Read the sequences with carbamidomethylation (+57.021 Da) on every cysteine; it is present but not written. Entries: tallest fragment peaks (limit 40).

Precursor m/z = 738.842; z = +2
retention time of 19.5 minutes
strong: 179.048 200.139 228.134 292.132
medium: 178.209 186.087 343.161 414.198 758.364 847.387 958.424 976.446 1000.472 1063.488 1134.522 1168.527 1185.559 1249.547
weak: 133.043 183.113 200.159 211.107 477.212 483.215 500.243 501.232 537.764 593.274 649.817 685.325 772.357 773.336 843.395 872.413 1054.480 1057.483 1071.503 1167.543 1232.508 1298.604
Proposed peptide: NLDASKENGAGQIC
Posterior probability: 0.99
Molecular formula: C58H97N19O24S | Cleavages seen: 10 of 13 | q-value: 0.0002 | Peptide ends: one end was not made by the enzyme | Residues whose order the peaks leave open: N1-L2, K6-E7, G9-A10
Peak labels: 133.043: Imm-C(cam); 179.048: y1; 186.087: internal-GQ; 200.139: a2; 211.107: b2-17; 228.134: b2; 292.132: y2; 343.161: b3; 414.198: b4; 477.212: y4; 483.215: b5-18; 501.232: b5; 593.274: b12^2; 649.817: b13^2; 758.364: b7; 872.413: b8; 958.424: y9-18; 976.446: y9; 1000.472: b10; 1057.483: b11; 1063.488: y10; 1134.522: y11; 1167.543: b12-18; 1168.527: b12-17; 1185.559: b12; 1232.508: y12-17; 1249.547: y12; 1298.604: b13

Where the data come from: The sample: run type: standard; material: synthetic tryptic peptide pool. Instrument: Orbitrap Fusion ETD, HCD. The sample consists of synthetic peptides.